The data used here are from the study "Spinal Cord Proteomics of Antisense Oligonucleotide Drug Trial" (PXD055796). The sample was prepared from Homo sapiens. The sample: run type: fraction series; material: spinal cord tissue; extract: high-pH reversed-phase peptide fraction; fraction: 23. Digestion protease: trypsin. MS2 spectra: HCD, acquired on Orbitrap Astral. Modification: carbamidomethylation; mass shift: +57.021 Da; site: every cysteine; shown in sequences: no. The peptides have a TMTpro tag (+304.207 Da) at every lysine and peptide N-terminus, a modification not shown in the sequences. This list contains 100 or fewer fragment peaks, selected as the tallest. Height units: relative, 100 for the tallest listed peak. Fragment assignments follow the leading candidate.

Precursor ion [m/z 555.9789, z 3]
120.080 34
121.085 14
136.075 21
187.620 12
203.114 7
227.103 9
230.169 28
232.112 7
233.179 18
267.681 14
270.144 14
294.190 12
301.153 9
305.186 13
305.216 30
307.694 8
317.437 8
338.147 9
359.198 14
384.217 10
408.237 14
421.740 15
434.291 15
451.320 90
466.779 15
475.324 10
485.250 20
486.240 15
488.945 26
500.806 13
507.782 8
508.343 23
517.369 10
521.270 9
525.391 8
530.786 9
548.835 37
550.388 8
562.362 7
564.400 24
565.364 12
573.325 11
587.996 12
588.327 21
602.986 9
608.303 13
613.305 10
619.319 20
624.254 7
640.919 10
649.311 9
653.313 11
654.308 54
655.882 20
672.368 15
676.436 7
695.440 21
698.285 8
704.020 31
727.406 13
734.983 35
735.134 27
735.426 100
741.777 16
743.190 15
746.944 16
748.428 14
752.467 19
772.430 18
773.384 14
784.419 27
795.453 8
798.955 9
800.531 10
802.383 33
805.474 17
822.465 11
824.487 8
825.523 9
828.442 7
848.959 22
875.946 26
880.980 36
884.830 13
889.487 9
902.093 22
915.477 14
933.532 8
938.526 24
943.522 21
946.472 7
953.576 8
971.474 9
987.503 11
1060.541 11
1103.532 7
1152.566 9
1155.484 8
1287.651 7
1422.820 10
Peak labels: [(120.08, "immonium F"), (305.22, "tag ion"), (434.29, "y1-NH3"), (451.32, "y1"), (521.27, "b2-H2O"), (564.40, "y2"), (654.31, "b3"), (695.44, "y3"), (735.43, "y4-NH3"), (752.47, "y4"), (971.47, "b6")]
Proposed peptides:
* SM[+15.9949]DFIGMIK, probability 0.95
Mods: oxidation on M2 | Formula: C62[13C]14H126N12[15N]4O20S2 | Theoretical neutral mass: 1664.9127 Da | Mass error: +1.3 ppm | Backbone bonds with an ion: 5 of 8 | Measured neutral mass: 1664.915 Da | Order taken from the database: S1-D3, F4-I5